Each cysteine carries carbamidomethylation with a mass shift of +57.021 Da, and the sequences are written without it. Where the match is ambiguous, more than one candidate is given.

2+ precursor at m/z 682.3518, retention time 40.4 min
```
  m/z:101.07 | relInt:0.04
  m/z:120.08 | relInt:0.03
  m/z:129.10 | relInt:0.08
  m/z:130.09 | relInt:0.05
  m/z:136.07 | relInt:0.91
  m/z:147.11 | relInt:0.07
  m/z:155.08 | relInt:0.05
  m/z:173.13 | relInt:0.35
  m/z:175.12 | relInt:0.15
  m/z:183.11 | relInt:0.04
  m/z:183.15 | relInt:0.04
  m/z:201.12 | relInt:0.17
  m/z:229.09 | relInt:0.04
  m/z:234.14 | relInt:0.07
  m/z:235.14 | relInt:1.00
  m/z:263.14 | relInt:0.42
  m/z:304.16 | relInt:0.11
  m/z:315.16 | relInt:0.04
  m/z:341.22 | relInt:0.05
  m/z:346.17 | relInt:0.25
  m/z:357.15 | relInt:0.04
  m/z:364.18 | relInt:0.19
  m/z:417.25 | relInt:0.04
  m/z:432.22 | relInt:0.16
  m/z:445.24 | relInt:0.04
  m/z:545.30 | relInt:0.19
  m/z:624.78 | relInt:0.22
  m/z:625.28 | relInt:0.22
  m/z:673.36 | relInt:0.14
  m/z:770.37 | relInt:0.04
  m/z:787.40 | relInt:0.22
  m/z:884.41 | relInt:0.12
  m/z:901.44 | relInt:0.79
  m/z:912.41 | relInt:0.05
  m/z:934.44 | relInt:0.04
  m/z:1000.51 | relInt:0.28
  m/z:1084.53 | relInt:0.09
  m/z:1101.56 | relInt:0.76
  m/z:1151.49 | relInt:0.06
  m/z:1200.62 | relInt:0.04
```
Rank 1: YVTVNNQLQER, probability 99%
Modifications: none
Precursor mass error: -0.1 ppm
Matched intensity: 86%
Bond coverage: 10 of 10
Protein: Envoplakin-like (LOC115575925, A0A671U1Y1)
Annotation:
```
  m/z:101.07 | relInt:0.04 | label:Imm-Q
  m/z:120.08 | relInt:0.03 | label:?
  m/z:129.10 | relInt:0.08 | label:?
  m/z:130.09 | relInt:0.05 | label:?
  m/z:136.07 | relInt:0.91 | label:Imm-Y
  m/z:147.11 | relInt:0.07 | label:?
  m/z:155.08 | relInt:0.05 | label:?
  m/z:173.13 | relInt:0.35 | label:int VT-CO
  m/z:175.12 | relInt:0.15 | label:y1
  m/z:183.11 | relInt:0.04 | label:int VT-H2O
  m/z:183.15 | relInt:0.04 | label:?
  m/z:201.12 | relInt:0.17 | label:int VT
  m/z:229.09 | relInt:0.04 | label:int NN
  m/z:234.14 | relInt:0.07 | label:?
  m/z:235.14 | relInt:1.00 | label:a2
  m/z:263.14 | relInt:0.42 | label:b2
  m/z:304.16 | relInt:0.11 | label:y2
  m/z:315.16 | relInt:0.04 | label:int TVN
  m/z:341.22 | relInt:0.05 | label:?
  m/z:346.17 | relInt:0.25 | label:b3-H2O
  m/z:357.15 | relInt:0.04 | label:int NNQ
  m/z:364.18 | relInt:0.19 | label:b3
  m/z:417.25 | relInt:0.04 | label:?
  m/z:432.22 | relInt:0.16 | label:y3
  m/z:445.24 | relInt:0.04 | label:b4-H2O
  m/z:545.30 | relInt:0.19 | label:y4
  m/z:624.78 | relInt:0.22 | label:?
  m/z:625.28 | relInt:0.22 | label:?
  m/z:673.36 | relInt:0.14 | label:y5
  m/z:770.37 | relInt:0.04 | label:y6-NH3
  m/z:787.40 | relInt:0.22 | label:y6
  m/z:884.41 | relInt:0.12 | label:y7-NH3
  m/z:901.44 | relInt:0.79 | label:y7
  m/z:912.41 | relInt:0.05 | label:?
  m/z:934.44 | relInt:0.04 | label:?
  m/z:1000.51 | relInt:0.28 | label:y8
  m/z:1084.53 | relInt:0.09 | label:y9-NH3
  m/z:1101.56 | relInt:0.76 | label:y9
  m/z:1151.49 | relInt:0.06 | label:?
  m/z:1200.62 | relInt:0.04 | label:y10
```

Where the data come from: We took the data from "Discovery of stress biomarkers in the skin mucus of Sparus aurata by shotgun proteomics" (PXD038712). The sample originates from Sparus aurata. Digestion: trypsin. Recorded on Q Exactive.